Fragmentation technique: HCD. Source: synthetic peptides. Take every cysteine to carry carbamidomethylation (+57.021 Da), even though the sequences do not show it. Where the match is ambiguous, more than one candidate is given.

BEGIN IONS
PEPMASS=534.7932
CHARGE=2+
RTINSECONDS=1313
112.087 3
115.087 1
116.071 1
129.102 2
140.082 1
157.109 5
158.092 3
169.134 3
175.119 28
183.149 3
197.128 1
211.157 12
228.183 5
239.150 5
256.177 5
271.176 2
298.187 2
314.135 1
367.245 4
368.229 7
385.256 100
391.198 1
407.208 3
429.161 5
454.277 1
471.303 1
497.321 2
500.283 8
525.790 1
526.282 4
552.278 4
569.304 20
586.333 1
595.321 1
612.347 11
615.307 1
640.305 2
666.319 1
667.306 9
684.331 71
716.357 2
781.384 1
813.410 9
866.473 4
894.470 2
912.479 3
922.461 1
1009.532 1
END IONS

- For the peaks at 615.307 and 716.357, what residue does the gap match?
  They sit 101.050 apart, and that matches threonine (T) (residue mass 101.048).

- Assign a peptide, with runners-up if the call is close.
  RVPTDDPLR
Chance of being right: 0.99

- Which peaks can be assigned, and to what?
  [(112.087, "imm. R-NH3"), (157.109, "y(1)-H2O+"), (158.092, "y(1)-NH3+"), (169.134, "int(VP-CO)"), (175.119, "y(1)+"), (197.128, "int(VP)"), (228.183, "a(2)+"), (239.150, "b(2)-NH3+"), (256.177, "b(2)+"), (271.176, "y(2)-NH3+"), (314.135, "int(PTD)"), (367.245, "y(3)-H2O+"), (368.229, "y(3)-NH3+"), (385.256, "y(3)+"), (391.198, "b(7)++"), (407.208, "y(7)++"), (429.161, "int(PTDD)"), (454.277, "b(4)+"), (500.283, "y(4)+"), (525.790, "p-H2O++"), (526.282, "p-NH3++"), (552.278, "b(5)-NH3+"), (569.304, "b(5)+"), (615.307, "y(5)+"), (666.319, "b(6)-H2O+"), (667.306, "b(6)-NH3+"), (684.331, "b(6)+"), (716.357, "y(6)+"), (781.384, "b(7)+"), (813.410, "y(7)+"), (866.473, "a(8)+"), (894.470, "b(8)+"), (912.479, "y(8)+")]